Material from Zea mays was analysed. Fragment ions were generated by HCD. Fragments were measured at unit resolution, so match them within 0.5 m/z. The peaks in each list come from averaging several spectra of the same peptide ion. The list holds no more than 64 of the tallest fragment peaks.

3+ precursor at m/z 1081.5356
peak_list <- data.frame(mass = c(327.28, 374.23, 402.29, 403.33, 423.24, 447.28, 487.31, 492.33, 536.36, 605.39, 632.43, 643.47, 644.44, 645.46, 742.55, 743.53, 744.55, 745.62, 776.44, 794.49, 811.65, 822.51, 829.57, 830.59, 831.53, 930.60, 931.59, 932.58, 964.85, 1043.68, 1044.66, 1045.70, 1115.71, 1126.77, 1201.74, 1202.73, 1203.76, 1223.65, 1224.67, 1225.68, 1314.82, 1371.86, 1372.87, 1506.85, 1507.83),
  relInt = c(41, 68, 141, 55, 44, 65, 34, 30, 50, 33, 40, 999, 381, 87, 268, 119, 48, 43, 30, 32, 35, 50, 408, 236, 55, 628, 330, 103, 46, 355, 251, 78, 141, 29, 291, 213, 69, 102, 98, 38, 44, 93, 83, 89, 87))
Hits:
1. STNVLVDQDHNPSVSDYGLSALTSVPVNASR	90%
Intensity explained: 82%
Backbone bonds with an ion: 12 of 30
Fragment ions: 643.47 is y6; 930.60 is y9; 829.57 is y8; 644.44 is y6 M+1; 1043.68 is y10; 931.59 is y9 M+1; 1201.74 is y12; 742.55 is y7; 1044.66 is y10 M+1; 830.59 is y8 M+1; 1202.73 is y12 M+1; 402.29 is b4; 743.53 is y7 M+1; 1223.65 is b11; 1224.67 is b11 M+1; 1371.86 is y14; 1506.85 is b14; 1507.83 is b14 M+1; 1372.87 is y14 M+1; 374.23 is a4; 447.28 is y4; 1314.82 is y13; 811.65 is y8-18